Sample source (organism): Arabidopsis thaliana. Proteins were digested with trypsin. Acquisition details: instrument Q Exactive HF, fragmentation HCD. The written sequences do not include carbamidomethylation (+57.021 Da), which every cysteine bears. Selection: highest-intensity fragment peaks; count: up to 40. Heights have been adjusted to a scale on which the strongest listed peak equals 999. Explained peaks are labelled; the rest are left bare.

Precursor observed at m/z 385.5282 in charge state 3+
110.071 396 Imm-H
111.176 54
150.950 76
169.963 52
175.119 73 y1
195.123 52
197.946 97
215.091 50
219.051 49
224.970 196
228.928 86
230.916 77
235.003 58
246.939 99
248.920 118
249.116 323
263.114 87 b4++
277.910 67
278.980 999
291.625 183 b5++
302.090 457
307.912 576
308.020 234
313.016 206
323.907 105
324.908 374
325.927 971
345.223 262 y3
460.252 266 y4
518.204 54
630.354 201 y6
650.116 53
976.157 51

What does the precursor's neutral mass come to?
The value is 1153.563 Da, the product of (m/z − 1.00728) and 3.

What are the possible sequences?
1) HYSHGIDGLR	99%

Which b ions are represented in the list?
b4 and b5.

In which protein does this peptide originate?
(thale cress) hypothetical protein (AT9943_LOCUS2790, A0A7G2DXT7), residues 3 to 12; it is shared, with other genes numbering 3.

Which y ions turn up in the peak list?
y1, y3, y4 and y6.